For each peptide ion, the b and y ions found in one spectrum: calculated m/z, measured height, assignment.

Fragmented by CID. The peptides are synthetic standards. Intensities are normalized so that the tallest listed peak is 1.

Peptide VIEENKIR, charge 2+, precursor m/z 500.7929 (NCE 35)
BEGIN PEAKS
175.119 0.057 y1
213.160 0.154 b2
265.674 0.007 y4²⁺
288.203 0.074 y2
330.195 0.007 y5²⁺
342.202 0.041 b3
357.195 0.001 b6²⁺
394.717 0.365 y6²⁺
413.737 0.001 b7²⁺
416.298 0.043 y3
451.259 0.466 y7²⁺
471.245 0.032 b4
530.341 0.148 y4
585.288 0.017 b5
659.383 0.244 y5
713.383 0.019 b6
788.426 1.000 y6
826.467 0.069 b7
901.510 0.026 y7
END PEAKS

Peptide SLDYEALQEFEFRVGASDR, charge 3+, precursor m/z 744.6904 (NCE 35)
BEGIN PEAKS
253.122 0.002 y5²⁺
290.146 0.003 y2
302.656 0.001 y6²⁺
316.150 0.137 b3
377.178 0.014 y3
380.707 0.061 y7²⁺
448.215 0.024 y4
454.241 0.128 y8²⁺
479.214 0.072 b4
505.237 0.208 y5
518.762 0.215 y9²⁺
592.296 0.200 y10²⁺
604.305 0.123 y6
608.256 0.123 b5
656.818 0.265 y11²⁺
679.293 0.165 b6
720.847 0.826 y12²⁺
760.406 0.019 y7
777.389 0.750 y13²⁺
792.377 0.130 b7
814.883 0.274 b13²⁺
877.429 1.000 y15²⁺
892.928 0.019 b15²⁺
907.474 0.016 y8
920.436 0.079 b8
928.447 0.033 b16²⁺
971.963 0.010 b17²⁺
1029.476 0.011 b18²⁺
1036.517 0.004 y9
1049.479 0.067 b9
1073.016 0.007 y18²⁺
1183.585 0.001 y10
1196.547 0.048 b10
1325.590 0.047 b11
1472.658 0.021 b12
1628.759 0.001 b13
END PEAKS

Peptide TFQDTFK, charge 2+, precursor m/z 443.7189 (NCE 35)
BEGIN PEAKS
147.113 0.009 y1
249.123 0.270 b2
255.632 0.001 y4²⁺
294.181 0.014 y2
319.661 0.011 y5²⁺
377.182 0.020 b3
393.195 0.050 y6²⁺
395.229 0.026 y3
492.209 0.028 b4
510.256 0.097 y4
593.257 0.172 b5
638.314 1.000 y5
740.325 0.010 b6
785.383 0.032 y6
END PEAKS

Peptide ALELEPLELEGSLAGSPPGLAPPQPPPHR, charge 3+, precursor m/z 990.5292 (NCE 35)
BEGIN PEAKS
312.178 0.001 y2
314.171 0.027 b3
366.201 0.002 y6²⁺
409.231 0.006 y3
414.727 0.006 y7²⁺
427.255 0.035 b4
463.254 0.107 y8²⁺
498.772 0.018 y9²⁺
506.283 0.008 y4
555.314 0.004 y10²⁺
556.298 0.129 b5
583.825 0.001 y11²⁺
603.336 0.094 y5
632.352 0.008 y12²⁺
653.350 0.005 b6
680.878 0.166 y13²⁺
724.394 0.040 y14²⁺
731.395 0.003 y6
752.905 0.083 y15²⁺
766.435 0.012 b7
788.423 0.062 y16²⁺
828.448 0.017 y7
844.965 0.025 y17²⁺
888.481 0.032 y18²⁺
895.477 0.036 b8
916.992 0.130 y19²⁺
925.500 0.096 y8
981.513 0.027 y20²⁺
996.537 0.013 y9
1008.561 0.015 b9
1038.055 0.128 y21²⁺
1102.577 0.071 y22²⁺
1109.621 0.006 y10
1137.604 0.031 b10
1159.119 0.012 y23²⁺
1166.643 0.006 y11
1194.625 0.010 b11
1207.645 1.000 y24²⁺
1263.696 0.073 y12
1272.166 0.570 y25²⁺
1281.657 0.011 b12
1328.708 0.348 y26²⁺
1360.748 0.035 y13
1393.230 0.179 y27²⁺
1394.741 0.065 b13
1447.781 0.008 y14
1449.772 0.001 y28²⁺
1465.778 0.029 b14
1504.802 0.009 y15
1522.800 0.011 b15
1575.839 0.003 y16
1609.832 0.048 b16
1688.923 0.003 y17
1706.885 0.001 b17
1803.938 0.001 b18
1832.977 0.001 y19
1860.959 0.006 b19
1962.019 0.001 y20
1974.043 0.007 b20
END PEAKS

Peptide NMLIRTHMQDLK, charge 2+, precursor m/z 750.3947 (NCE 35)
BEGIN PEAKS
246.091 0.023 b2
260.197 0.148 y2
359.175 0.089 b3
365.207 0.004 b6²⁺
375.224 0.072 y3
386.195 0.008 y6²⁺
433.737 0.009 b7²⁺
472.259 0.023 b4
499.257 0.055 b8²⁺
503.282 0.043 y4
563.286 0.082 b9²⁺
571.311 0.014 y9²⁺
620.800 1.000 b10²⁺
628.360 0.144 b5
634.323 0.099 y5
677.342 0.413 b11²⁺
693.373 0.067 y11²⁺
729.408 0.128 b6
771.382 0.045 y6
866.466 0.148 b7
872.429 0.044 y7
997.507 0.137 b8
1028.531 0.063 y8
1125.566 0.100 b9
1141.615 0.043 y9
1240.593 0.466 b10
1254.699 0.030 y10
1353.677 0.034 b11
1385.739 0.001 y11
END PEAKS

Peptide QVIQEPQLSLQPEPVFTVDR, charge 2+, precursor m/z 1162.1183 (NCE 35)
BEGIN PEAKS
341.218 0.004 b3
389.214 0.009 y3
469.277 0.012 b4
490.262 0.036 y4
594.306 0.001 y10²⁺
598.320 0.050 b5
637.330 0.070 y5
694.364 0.003 y12²⁺
695.372 0.005 b6
736.399 0.004 y6
750.906 0.001 y13²⁺
814.936 0.002 y14²⁺
823.431 0.015 b7
833.452 0.234 y7
863.462 0.148 y15²⁺
927.983 0.014 y16²⁺
936.515 0.067 b8
962.494 0.021 y8
992.013 0.023 y17²⁺
1023.547 0.042 b9
1059.547 1.000 y9
1098.089 0.004 y19²⁺
1136.631 0.079 b10
1187.605 0.221 y10
1264.690 0.256 b11
1300.690 0.111 y11
1361.742 0.005 b12
1387.722 0.244 y12
1490.785 0.048 b13
1500.806 0.052 y13
1587.838 0.001 b14
1628.864 0.007 y14
1686.906 0.020 b15
1725.917 0.274 y15
1833.974 0.016 b16
1854.960 0.038 y16
1935.022 0.004 b17
1983.018 0.011 y17
END PEAKS

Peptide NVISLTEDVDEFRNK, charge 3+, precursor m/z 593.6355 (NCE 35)
BEGIN PEAKS
209.132 0.001 y3²⁺
214.119 0.040 b2
261.156 0.001 y2
327.203 0.022 b3
347.188 0.001 y5²⁺
414.235 0.003 b4
417.257 0.001 y3
454.235 0.002 y7²⁺
527.319 0.002 b5
564.325 0.003 y4
576.270 0.026 y9²⁺
626.794 0.037 y10²⁺
628.366 0.002 b6
683.336 0.018 y11²⁺
693.368 0.002 y5
726.852 0.201 y12²⁺
757.409 0.001 b7
759.875 0.002 b13²⁺
783.394 1.000 y13²⁺
808.395 0.001 y6
816.897 0.001 b14²⁺
832.928 0.004 y14²⁺
872.436 0.001 b8
907.463 0.001 y7
971.504 0.001 b9
1022.490 0.001 y8
1086.531 0.001 b10
END PEAKS

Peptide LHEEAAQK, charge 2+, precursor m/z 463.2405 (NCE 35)
BEGIN PEAKS
147.113 0.089 y1
209.126 0.017 y4²⁺
251.150 0.470 b2
275.171 0.084 y2
290.640 0.007 b5²⁺
338.169 0.027 y6²⁺
346.208 0.042 y3
380.193 0.201 b3
390.188 0.127 b7²⁺
406.698 0.764 y7²⁺
417.246 0.200 y4
509.235 0.094 b4
546.288 0.188 y5
580.273 0.029 b5
651.310 0.076 b6
675.331 1.000 y6
779.368 0.129 b7
812.390 0.021 y7
END PEAKS

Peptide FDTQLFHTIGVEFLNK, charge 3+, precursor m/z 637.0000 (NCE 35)
BEGIN PEAKS
261.156 0.119 y2
261.158 0.119 y4²⁺
263.103 0.186 b2
364.150 0.069 b3
374.240 0.072 y3
375.213 0.130 y6²⁺
403.724 0.057 y7²⁺
445.214 0.062 b7²⁺
460.266 0.046 y8²⁺
492.209 0.109 b4
495.738 0.140 b8²⁺
521.308 0.224 y4
552.280 0.720 b9²⁺
579.319 0.276 y10²⁺
580.790 0.321 b10²⁺
605.293 0.374 b5
630.325 0.060 b11²⁺
650.351 0.215 y5
652.854 0.115 y11²⁺
694.846 0.077 b12²⁺
709.396 0.231 y12²⁺
749.419 0.114 y6
752.361 0.131 b6
773.425 0.201 y13²⁺
806.441 0.731 y7
823.949 0.403 y14²⁺
824.922 1.000 b14²⁺
881.462 0.172 y15²⁺
881.944 0.172 b15²⁺
889.420 0.034 b7
919.525 0.152 y8
990.468 0.060 b8
1020.572 0.028 y9
1103.552 0.037 b9
1160.573 0.056 b10
1259.642 0.003 b11
1388.684 0.008 b12
END PEAKS